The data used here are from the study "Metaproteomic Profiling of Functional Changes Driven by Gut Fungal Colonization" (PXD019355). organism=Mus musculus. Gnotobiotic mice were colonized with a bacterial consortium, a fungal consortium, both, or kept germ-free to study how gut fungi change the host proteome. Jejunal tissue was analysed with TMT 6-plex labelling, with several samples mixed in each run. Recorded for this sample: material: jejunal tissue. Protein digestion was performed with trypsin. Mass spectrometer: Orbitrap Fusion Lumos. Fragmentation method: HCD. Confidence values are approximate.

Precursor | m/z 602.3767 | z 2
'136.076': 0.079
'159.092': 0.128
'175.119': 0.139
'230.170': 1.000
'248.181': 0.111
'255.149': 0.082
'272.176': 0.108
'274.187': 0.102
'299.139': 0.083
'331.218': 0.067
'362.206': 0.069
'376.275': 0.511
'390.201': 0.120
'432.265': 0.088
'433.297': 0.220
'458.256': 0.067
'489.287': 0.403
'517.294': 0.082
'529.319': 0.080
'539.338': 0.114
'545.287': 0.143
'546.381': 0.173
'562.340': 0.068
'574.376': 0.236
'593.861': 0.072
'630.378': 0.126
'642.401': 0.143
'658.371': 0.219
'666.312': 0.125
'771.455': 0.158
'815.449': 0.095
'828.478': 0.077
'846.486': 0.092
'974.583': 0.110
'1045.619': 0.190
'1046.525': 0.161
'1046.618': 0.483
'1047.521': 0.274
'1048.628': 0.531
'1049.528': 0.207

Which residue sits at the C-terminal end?
Lysine [K].

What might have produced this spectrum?
[TMT6plex]-GGNSLLGK[TMT6plex]
Confidence: confident

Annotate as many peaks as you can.
376.275 (y1); 433.297 (y2); 546.381 (y3); 458.256 (b3); 545.287 (b4); 658.371 (b5); 771.455 (b6); 828.478 (b7); 517.294 (a4); 630.378 (a5); 593.861 (p-NH3++); 230.170 (cleaved tag)

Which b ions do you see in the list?
b3, b4, b5, b6 and b7.